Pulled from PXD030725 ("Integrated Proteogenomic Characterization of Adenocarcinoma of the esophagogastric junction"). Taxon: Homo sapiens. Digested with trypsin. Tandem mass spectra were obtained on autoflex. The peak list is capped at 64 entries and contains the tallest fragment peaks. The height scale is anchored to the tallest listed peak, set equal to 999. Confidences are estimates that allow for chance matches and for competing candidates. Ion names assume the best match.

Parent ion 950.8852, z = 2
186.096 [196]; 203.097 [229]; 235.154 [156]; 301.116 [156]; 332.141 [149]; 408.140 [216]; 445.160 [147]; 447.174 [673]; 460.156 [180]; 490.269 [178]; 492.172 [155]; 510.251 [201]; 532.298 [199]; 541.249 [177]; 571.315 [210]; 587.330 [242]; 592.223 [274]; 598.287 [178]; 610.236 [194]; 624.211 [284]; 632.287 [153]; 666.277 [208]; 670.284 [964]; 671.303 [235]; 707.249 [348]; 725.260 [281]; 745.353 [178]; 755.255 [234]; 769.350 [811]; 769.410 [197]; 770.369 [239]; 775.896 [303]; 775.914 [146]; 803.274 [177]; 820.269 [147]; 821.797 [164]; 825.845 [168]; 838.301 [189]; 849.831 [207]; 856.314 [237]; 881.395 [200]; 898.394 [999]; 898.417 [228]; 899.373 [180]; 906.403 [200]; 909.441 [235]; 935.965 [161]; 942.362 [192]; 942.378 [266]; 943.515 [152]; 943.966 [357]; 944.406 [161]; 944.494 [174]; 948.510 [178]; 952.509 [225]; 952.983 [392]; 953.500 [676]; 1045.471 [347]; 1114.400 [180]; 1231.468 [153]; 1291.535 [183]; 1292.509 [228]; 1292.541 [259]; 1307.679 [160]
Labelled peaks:
- 510.251: y4+
- 670.284: y5+
- 769.350: y6+
- 898.394: y7+
- 1045.471: y8+
- 1291.535: y10+
- 849.831: y13++
- 332.141: b3+
- 447.174: b4+
- 610.236: b5+
- 725.260: b6+
- 856.314: b7+
- 1231.468: b10+
- 592.223: b5-H2O+
- 707.249: b6-H2O+
- 838.301: b7-H2O+
- 1114.400: b9-H2O+
- 942.378: prec-NH3++
- 408.140: int. EDY
- 1292.541: y10+ isotope
Candidate: TTEDYDMFEVC(+57.02)FESK, near certain
Modifications: carbamidomethylation on C11
Error: +0.8 ppm
Cleavages seen: 10 of 14
Termini: one end was not made by the enzyme